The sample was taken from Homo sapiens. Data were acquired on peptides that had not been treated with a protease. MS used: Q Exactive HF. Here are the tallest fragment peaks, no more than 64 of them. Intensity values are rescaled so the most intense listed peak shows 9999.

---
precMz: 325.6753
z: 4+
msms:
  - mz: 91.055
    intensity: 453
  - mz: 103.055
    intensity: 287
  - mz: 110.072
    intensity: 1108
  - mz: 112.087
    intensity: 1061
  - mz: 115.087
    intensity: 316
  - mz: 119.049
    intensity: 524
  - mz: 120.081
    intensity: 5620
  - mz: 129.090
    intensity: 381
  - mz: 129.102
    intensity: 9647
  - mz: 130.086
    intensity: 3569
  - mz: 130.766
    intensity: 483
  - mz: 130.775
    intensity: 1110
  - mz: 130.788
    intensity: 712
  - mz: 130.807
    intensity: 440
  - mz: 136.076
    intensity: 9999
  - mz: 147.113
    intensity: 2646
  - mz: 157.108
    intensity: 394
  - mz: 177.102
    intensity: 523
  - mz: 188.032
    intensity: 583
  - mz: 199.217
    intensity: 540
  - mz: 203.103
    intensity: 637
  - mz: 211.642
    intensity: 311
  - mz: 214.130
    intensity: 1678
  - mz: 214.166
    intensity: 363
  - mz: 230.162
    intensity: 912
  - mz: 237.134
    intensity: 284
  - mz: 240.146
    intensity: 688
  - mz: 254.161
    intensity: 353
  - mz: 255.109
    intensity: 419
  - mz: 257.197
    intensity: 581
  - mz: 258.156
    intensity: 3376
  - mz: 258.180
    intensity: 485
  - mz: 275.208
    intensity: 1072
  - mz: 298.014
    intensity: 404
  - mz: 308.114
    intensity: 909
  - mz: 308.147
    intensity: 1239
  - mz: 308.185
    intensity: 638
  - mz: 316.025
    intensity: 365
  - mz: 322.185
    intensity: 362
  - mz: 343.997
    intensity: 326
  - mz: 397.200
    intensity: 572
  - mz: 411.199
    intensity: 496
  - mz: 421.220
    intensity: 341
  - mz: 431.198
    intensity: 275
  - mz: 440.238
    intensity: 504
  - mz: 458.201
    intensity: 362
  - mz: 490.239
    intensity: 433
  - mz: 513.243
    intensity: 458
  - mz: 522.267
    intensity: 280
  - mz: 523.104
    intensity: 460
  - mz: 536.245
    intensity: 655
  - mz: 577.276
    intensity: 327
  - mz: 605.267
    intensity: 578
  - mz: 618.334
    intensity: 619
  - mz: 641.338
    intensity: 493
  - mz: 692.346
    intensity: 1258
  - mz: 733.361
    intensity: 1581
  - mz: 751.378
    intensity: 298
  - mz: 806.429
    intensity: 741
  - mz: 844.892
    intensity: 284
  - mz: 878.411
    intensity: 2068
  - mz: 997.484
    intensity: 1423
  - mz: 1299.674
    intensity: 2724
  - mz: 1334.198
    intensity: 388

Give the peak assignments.
147.113 → y1 +K
275.208 → y2 +K
211.642 → y3^2+ +F
440.238 → y7^2+
258.156 → b2 +RT
421.220 → b3 +Y
536.245 → b4 +D
692.346 → b5 +R
411.199 → b6^2+ +E
878.411 → b7 +G
513.243 → b8^2+ +F
129.102 → y1-H2O
130.086 → y1-NH3
257.197 → y2-H2O
258.180 → y2-NH3
240.146 → b2-H2O
431.198 → b7-NH3^2+
230.162 → a2
1299.674 → parent
458.201 → int(DREG)
490.239 → int(REGF)
112.087 → immonium R-NH3
120.081 → immonium F
136.076 → immonium Y

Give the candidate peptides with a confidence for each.
RTYDREGFKK 0.99

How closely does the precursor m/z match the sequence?
The calculated m/z comes out at 325.6756, for an error of -0.8 ppm.